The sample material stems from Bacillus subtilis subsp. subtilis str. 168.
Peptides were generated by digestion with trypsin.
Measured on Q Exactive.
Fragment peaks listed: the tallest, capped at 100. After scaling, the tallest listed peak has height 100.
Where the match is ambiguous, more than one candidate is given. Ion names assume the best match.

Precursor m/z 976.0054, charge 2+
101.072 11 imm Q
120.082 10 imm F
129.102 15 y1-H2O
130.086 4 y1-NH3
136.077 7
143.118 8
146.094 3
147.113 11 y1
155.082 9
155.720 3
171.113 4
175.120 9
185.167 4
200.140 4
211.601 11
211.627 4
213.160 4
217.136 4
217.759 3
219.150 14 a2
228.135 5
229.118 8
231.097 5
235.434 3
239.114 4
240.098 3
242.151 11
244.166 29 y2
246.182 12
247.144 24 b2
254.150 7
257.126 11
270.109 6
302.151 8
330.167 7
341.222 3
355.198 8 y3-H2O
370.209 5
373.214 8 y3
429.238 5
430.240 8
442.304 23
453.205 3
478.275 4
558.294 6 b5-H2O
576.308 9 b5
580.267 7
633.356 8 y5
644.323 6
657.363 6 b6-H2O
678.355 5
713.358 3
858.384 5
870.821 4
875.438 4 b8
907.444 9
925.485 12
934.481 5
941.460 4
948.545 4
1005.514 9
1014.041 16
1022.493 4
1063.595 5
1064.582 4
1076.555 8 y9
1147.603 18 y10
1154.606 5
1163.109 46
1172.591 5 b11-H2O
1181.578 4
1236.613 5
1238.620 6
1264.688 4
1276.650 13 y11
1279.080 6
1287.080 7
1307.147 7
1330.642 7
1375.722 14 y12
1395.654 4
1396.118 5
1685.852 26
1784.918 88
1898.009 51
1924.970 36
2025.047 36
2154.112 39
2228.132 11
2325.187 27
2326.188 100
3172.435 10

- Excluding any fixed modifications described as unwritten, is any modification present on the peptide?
  Yes, specifically deamidation on Q7.

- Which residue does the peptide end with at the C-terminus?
  It is lysine (K).

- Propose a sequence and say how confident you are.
  VFVTEVQ[Deamidated]AESVQFLEPK
Confidence in the match: high, 99%

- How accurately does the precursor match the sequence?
  A theoretical m/z of 976.0066 puts the error at -1.2 ppm.

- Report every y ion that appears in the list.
  y1, y2, y3, y5, y9, y10, y11 and y12.

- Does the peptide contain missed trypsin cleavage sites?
  Missed sites: 0.